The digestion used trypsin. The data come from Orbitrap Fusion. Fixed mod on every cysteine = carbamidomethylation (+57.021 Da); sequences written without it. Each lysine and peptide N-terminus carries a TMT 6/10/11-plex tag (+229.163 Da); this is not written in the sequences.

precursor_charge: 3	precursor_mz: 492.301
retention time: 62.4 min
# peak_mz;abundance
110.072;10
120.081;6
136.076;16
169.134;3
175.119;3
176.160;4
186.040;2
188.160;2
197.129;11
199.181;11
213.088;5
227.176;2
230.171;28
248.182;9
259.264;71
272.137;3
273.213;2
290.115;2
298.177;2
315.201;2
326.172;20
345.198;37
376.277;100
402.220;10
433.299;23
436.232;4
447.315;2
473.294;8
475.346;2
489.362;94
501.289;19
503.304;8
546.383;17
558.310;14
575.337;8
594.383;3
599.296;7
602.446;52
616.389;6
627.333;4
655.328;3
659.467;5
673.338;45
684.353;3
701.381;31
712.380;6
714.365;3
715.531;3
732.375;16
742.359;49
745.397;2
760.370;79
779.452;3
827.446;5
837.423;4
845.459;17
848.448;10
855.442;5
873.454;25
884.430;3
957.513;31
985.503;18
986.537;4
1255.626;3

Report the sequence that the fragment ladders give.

The neutral mass calculated from the precursor m/z 492.301 and charge 3+ is 1473.881 Da.

Beginning at water plus a proton (19.018), read the y ions from the C-terminus:
y1 376.277: +357.259 = K(+229.16)
y2 489.362: +113.085 = L/I
y3 602.446: +113.084 = L/I
y4 715.531: +113.085 = L/I
End of the y ladder to MH+: 759.36 = a gap, left open

Stepping through the b ions from the N-terminus, beginning from a proton (1.007):
b1 345.198: +344.191 = tentatively D, after taking off the terminal +229.16
b2 402.220: +57.022 = G
b3 501.289: +99.069 = V
b4 558.310: +57.021 = G
b5 673.338: +115.028 = tentatively D
b6 760.370: +87.032 = S
b7 873.454: +113.084 = L/I
b8 986.537: +113.083 = L/I
Final b -> MH+ less water: 470.34 = possibly K(+229.16) + L/I

From these steps alone: [344.191 Da]GVG[115.028 Da]SLLLK. I and L are not distinguished.

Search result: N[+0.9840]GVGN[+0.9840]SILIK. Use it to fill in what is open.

344.191 Da is [+229.1629]-N[+0.9840], whose residues add up to 344.190.
115.028 Da is N[+0.9840], whose residues add up to 115.027.
Its calculated mass is 1473.881 Da, and the precursor gives 1473.881.

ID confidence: 0.99
Peaks accounted for: 376.277 (y1), 489.362 (y2), 760.370 (b6), 602.446 (y3), 742.359 (b6-H2O), 673.338 (b5), 345.198 (b1), 230.171 (tag ion), 873.454 (b7), 501.289 (b3), 845.459 (a7), 732.375 (a6), 558.310 (b4), 199.181 (internal-IL-CO), 402.220 (b2), 473.294 (a3), 855.442 (b7-H2O), 986.537 (b8), 715.531 (y4), 655.328 (b5-H2O), 227.176 (internal-IL)